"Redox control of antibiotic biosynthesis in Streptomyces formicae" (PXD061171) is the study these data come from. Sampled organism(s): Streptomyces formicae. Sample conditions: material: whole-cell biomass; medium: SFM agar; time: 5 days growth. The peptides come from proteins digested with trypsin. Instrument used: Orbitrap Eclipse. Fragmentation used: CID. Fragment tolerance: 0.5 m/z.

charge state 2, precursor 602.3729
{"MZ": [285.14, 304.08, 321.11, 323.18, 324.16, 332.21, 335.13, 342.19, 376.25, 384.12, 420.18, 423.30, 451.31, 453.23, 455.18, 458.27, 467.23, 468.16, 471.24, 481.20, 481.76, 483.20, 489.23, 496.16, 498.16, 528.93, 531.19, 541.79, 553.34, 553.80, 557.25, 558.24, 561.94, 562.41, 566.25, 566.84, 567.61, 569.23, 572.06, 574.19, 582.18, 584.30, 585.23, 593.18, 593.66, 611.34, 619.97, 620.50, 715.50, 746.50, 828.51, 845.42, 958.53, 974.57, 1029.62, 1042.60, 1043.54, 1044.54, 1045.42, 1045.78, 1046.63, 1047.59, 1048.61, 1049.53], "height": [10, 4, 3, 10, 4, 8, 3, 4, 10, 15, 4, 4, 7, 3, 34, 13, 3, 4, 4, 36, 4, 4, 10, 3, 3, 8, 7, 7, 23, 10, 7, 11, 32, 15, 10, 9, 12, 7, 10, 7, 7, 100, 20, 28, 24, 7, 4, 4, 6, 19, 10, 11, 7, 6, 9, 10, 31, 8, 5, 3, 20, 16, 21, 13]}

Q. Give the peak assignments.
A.
458.27 → y4
715.50 → y7 +GAE
828.51 → y8 +L
376.25 → b1 +(tmtpro)-A
489.23 → b2 +L
746.50 → b5 +GAE
845.42 → b6 +V
958.53 → b7 +L
1029.62 → b8 +A
342.19 → y3-NH3
569.23 → y5-H2O
471.24 → b2-H2O
593.18 → precursor-H2O^2+

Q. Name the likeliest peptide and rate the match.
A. (tmtpro)-ALGAEVLAR [0.99]

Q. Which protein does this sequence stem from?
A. 3-oxoacyl-[acyl-carrier protein] reductase (KY5_0707, A0A291Q2K7), residues 74 to 82.

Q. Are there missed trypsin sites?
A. No missed cleavages.

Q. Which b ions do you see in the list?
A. b1, b2, b5, b6, b7 and b8.